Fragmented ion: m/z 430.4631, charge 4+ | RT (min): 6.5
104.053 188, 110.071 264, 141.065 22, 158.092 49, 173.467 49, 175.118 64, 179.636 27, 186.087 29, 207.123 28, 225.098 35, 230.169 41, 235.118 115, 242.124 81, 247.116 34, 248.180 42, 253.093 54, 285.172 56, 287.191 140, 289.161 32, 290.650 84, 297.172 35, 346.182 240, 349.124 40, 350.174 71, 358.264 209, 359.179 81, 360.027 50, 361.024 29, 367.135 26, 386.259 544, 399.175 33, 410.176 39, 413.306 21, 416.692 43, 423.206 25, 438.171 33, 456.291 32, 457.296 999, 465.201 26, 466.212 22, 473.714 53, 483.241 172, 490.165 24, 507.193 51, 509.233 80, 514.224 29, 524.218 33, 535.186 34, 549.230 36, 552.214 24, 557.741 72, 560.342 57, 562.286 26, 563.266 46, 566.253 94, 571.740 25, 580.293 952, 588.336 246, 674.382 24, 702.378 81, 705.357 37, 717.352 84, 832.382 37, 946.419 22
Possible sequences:
1) [+229.1629]-GVAMNANDHPHGGGR: 0.99
Mods: a TMT 6/10/11-plex tag on the N-terminus
Molecular formula: C67[13C]4H112N25[15N]O22S
Theoretical neutral mass: 1717.8270 Da
Precursor mass error: -2.1 ppm
Share of listed intensity explained: 86%
Bond coverage: 13 of 14
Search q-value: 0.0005
Protein: Large ribosomal subunit protein uL2m (CTHT_0009980, G0S0G9)
Residues: 323-337
Annotation: 104.053: imm M, 110.071: imm H, 158.092: y1-NH3, 175.118: y1, 186.087: int(NA), 207.123: int(HP-CO), 225.098: int(DH-CO), 230.169: tag ion, 235.118: int(HP), 242.124: y5++, 253.093: int(DH), 287.191: b1, 289.161: y3, 290.650: y6++, 346.182: y4, 358.264: a2, 359.179: y7++, 367.135: int(NDH), 386.259: b2, 416.692: y8++, 438.171: int(ANDH), 457.296: b3, 465.201: y9-NH3++, 466.212: y5-NH3, 473.714: y9++, 483.241: y5, 509.233: y10++, 557.741: y11-NH3++, 560.342: a4, 563.266: y6-NH3, 566.253: y11++, 580.293: y6, 588.336: b4, 674.382: a5, 702.378: b5, 717.352: y7, 832.382: y8, 946.419: y9

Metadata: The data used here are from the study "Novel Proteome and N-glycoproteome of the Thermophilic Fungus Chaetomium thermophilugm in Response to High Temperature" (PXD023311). Derived from Thermochaetoides thermophila. Cleavage enzyme: trypsin. Fragmentation was carried out by HCD, with Q Exactive Plus as the instrument.